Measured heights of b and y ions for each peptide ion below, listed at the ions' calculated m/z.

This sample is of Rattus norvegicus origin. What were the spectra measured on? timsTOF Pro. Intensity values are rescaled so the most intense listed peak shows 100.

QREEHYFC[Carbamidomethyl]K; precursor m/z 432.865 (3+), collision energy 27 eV
'307.143' '83' (y2+); '414.210' '94' (b3+)
'454.212' '47' (y3+); '495.725' '61' (b7++)
'543.252' '100' (b4+); '617.275' '21' (y4+)
'680.311' '50' (b5+); '754.334' '31' (y5+)
'843.374' '77' (b6+); '990.443' '45' (b7+)

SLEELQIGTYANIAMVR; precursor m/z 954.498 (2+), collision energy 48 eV
'459.209' '73' (b4+); '476.265' '70' (y4+)
'572.293' '100' (b5+); '700.351' '74' (b6+)
'703.392' '43' (y6+); '774.429' '78' (y7+)
'813.435' '33' (b7+); '937.492' '45' (y8+)
'1038.540' '67' (y9+); '1095.562' '72' (y10+)
'1208.646' '92' (y11+); '1336.704' '51' (y12+)

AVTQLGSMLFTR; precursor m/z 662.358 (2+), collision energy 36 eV
'272.160' '34' (b3+); '400.219' '53' (b4+)
'423.235' '19' (y3+); '513.303' '10' (b5+)
'536.319' '17' (y4+); '570.325' '18' (b6+)
'667.360' '33' (y5+); '754.392' '31' (y6+)
'811.413' '57' (y7+); '901.481' '17' (b9+)
'924.497' '100' (y8+); '1052.556' '42' (y9+)
'1153.603' '11' (y10+)

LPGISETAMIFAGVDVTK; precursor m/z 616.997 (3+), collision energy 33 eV
'418.729' '85' (y8++); '468.282' '100' (b5+)
'618.346' '91' (y6+); '689.383' '93' (y7+)
'769.409' '34' (b8+); '836.451' '41' (y8+)
'900.450' '23' (b9+); '949.535' '49' (y9+)
'1013.534' '9' (b10+)

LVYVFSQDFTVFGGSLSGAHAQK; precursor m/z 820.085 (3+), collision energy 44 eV
'213.160' '35' (b2+); '275.171' '14' (y2+)
'346.208' '15' (y3+); '349.683' '20' (y7++)
'376.223' '70' (b3+); '406.225' '15' (y8++)
'475.292' '34' (b4+); '478.251' '17' (y10++)
'483.267' '54' (y4+); '506.762' '4' (y11++)
'554.305' '7' (y5+); '580.296' '25' (y12++)
'611.326' '50' (y6+); '622.360' '22' (b5+)
'629.831' '9' (y13++); '680.354' '13' (y14++)
'698.358' '73' (y7+); '709.392' '12' (b6+)
'753.889' '22' (y15++); '811.402' '16' (y16++)
'811.442' '26' (y8+); '837.451' '12' (b7+)
'875.431' '26' (y17++); '898.474' '19' (y9+)
'918.947' '15' (y18++); '952.477' '8' (b8+)
'955.496' '31' (y10+); '992.482' '54' (y19++)
'1012.517' '100' (y11+); '1042.016' '29' (y20++)
'1099.546' '9' (b9+); '1123.547' '37' (y21++)
'1156.571' '13' (b22++); '1159.585' '52' (y12+)
'1173.082' '9' (y22++); '1200.594' '16' (b10+)
'1258.654' '21' (y13+); '1359.702' '21' (y14+)
'1621.797' '11' (y16+)

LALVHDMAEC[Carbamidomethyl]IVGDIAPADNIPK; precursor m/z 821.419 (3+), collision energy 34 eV
'377.708' '50' (y7++); '471.293' '33' (y4+)
'555.793' '29' (y11++); '570.762' '42' (b10++)
'605.327' '53' (y12++); '627.305' '52' (b11++)
'649.367' '18' (b6+); '657.357' '39' (y6+)
'661.869' '37' (y13++); '676.839' '77' (b12++)
'754.409' '100' (y7+); '762.863' '16' (b14++)
'806.406' '55' (y15++); '819.405' '28' (b15++)
'825.446' '45' (y8+); '851.444' '30' (b8+)
'854.923' '38' (b16++); '938.531' '20' (y9+)
'980.487' '30' (b9+); '996.482' '49' (b19++)
'1053.557' '31' (y10+); '1110.579' '39' (y11+)
'1140.518' '15' (b10+); '1209.647' '27' (y12+)
'1253.602' '23' (b11+); '1352.670' '28' (b12+)

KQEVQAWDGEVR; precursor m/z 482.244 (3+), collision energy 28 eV
'274.187' '29' (y2+); '307.169' '36' (b5++)
'386.203' '9' (b3+); '403.230' '26' (y3+)
'460.251' '12' (y4+); '485.272' '100' (b4+)
'575.278' '55' (y5+); '613.330' '34' (b5+)
'684.367' '29' (b6+); '761.358' '27' (y6+)
'832.395' '70' (y7+); '870.447' '22' (b7+)

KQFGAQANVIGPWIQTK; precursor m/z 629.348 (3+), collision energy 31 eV
'376.219' '54' (y3+); '386.721' '43' (y6++)
'404.229' '44' (b3+); '415.232' '39' (y7++)
'423.217' '51' (b8++); '461.251' '29' (b4+)
'471.774' '24' (y8++); '472.751' '31' (b9++)
'489.303' '55' (y4+); '532.288' '34' (b5+)
'660.346' '41' (b6+); '675.382' '28' (y5+)
'731.383' '28' (b7+); '772.435' '24' (y6+)
'829.457' '100' (y7+); '845.426' '44' (b8+)
'942.541' '27' (y8+); '944.495' '35' (b9+)
'1057.579' '22' (b10+); '1114.600' '20' (b11+)
'1226.689' '26' (y11+)

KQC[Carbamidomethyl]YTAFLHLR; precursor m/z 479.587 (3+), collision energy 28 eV
'341.155' '75' (b5++); '425.262' '89' (y3+)
'538.346' '86' (y4+); '580.255' '71' (b4+)
'590.800' '45' (y9++); '681.302' '56' (b5+)
'685.414' '100' (y5+); '752.340' '66' (b6+)
'756.452' '59' (y6+); '857.499' '18' (y7+)
'1020.562' '10' (y8+)

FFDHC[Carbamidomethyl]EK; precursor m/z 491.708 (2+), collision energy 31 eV
'276.155' '36' (y2+); '295.144' '47' (b2+)
'410.171' '10' (b3+); '436.186' '100' (y3+)
'573.245' '31' (y4+); '688.272' '48' (y5+)
'707.261' '33' (b5+); '835.340' '38' (y6+)

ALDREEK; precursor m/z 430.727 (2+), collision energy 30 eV
'276.155' '4' (y2+); '300.155' '10' (b3+)
'405.198' '6' (y3+); '456.257' '17' (b4+)
'561.299' '26' (y4+); '585.299' '24' (b5+)
'676.326' '100' (y5+); '714.342' '30' (b6+)
'789.410' '37' (y6+)

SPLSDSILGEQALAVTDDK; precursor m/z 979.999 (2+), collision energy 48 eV
'298.176' '70' (b3+); '478.214' '82' (y4+)
'500.235' '100' (b5+); '648.320' '92' (y6+)
'700.351' '97' (b7+); '761.404' '83' (y7+)
'813.435' '50' (b8+); '870.457' '36' (b9+)
'1127.558' '20' (b11+); '1146.564' '27' (y11+)
'1259.648' '63' (y12+); '1459.764' '46' (y14+)